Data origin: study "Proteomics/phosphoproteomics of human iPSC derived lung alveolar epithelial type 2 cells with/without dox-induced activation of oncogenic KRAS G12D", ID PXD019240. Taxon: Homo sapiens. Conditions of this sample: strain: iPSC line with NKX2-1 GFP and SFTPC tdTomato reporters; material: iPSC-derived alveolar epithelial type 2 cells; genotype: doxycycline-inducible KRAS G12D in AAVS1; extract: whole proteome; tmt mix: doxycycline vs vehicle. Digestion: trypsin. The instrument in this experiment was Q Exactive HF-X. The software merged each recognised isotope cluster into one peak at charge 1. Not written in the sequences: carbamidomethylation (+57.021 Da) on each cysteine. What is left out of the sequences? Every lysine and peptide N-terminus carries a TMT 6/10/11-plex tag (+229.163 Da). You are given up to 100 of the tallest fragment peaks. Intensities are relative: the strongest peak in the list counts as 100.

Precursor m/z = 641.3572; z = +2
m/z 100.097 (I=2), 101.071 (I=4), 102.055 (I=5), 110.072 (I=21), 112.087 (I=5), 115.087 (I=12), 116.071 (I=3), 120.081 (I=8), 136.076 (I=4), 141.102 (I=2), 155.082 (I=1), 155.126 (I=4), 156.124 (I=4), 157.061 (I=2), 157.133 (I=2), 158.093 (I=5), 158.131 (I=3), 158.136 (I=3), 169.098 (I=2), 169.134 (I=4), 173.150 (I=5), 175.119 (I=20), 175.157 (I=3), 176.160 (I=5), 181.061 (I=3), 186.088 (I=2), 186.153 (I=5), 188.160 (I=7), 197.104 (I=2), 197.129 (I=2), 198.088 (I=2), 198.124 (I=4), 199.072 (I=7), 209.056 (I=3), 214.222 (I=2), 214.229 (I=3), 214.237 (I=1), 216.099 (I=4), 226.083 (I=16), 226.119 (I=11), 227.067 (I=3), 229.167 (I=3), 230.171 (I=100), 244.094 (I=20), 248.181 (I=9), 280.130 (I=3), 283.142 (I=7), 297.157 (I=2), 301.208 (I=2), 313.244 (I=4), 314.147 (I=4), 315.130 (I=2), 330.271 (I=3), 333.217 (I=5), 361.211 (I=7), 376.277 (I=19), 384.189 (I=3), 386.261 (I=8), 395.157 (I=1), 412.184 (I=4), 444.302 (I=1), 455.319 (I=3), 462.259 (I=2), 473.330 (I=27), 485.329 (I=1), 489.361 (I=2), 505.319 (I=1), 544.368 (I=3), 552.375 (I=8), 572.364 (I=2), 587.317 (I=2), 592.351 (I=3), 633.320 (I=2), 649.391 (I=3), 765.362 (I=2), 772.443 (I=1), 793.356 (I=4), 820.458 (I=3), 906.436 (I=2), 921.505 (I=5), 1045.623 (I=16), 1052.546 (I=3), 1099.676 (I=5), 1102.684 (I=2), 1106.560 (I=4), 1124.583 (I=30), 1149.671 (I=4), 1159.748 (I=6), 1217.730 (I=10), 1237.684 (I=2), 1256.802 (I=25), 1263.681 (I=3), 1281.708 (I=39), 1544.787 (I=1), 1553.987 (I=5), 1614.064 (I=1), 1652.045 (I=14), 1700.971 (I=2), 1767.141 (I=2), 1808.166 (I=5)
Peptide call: MTGNCLK
ID confidence: 0.90
Calculated mass: 1280.6987 Da; Intensity explained: 29%; Backbone bonds with an ion: 5 of 6; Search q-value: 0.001; Protein match: Ribosome biogenesis protein BRX1 homolog (BRIX1, Q8TDN6); Position in protein: 154-160; Precursor neutral mass: 1280.700 Da; Stretches of unproven order: G3-N4
Ions assigned:
230.171	whole tag
333.217	a1
361.211	b1
376.277	y1
462.259	b2
489.361	y2
633.320	b4
649.391	y3
765.362	a5
793.356	b5
820.458	y5
906.436	b6
921.505	y6
1281.708	prec